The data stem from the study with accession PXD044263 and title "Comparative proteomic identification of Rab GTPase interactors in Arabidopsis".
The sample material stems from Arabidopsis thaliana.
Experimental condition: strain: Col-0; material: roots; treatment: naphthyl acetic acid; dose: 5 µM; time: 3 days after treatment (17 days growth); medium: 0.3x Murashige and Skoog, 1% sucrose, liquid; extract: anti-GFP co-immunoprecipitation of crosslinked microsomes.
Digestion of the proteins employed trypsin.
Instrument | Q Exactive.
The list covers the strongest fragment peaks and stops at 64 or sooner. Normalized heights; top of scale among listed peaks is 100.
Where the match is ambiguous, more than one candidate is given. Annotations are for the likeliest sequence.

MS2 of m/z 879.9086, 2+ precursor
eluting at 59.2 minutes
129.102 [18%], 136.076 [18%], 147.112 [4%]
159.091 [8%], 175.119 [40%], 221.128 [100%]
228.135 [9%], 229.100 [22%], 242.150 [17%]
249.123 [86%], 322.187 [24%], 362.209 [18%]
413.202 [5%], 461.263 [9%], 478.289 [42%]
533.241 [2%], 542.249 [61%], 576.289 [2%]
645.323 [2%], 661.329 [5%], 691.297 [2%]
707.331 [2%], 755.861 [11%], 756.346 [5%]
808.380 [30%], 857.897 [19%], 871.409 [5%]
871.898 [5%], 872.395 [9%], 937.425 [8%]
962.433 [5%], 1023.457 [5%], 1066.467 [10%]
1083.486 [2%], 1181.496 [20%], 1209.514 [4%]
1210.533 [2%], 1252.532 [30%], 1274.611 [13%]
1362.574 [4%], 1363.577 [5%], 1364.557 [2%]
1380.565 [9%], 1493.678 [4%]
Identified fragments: 175.12 y1 | 221.13 a2 | 242.15 internal LQ | 249.12 b2 | 322.19 y2 | 362.21 b3 | 461.26 y3-17 | 478.29 y3 | 533.24 y8-18^2 | 542.25 y8^2 | 576.29 y4-17 | 707.33 y5-17 | 808.38 y6-17 | 937.43 y7-17 | 1066.47 y8-17 | 1083.49 y8 | 1181.50 y9-17 | 1252.53 y10-17 | 1493.68 y12-17
Proposed sequence: TFLQADEETMDRFR (fairly high)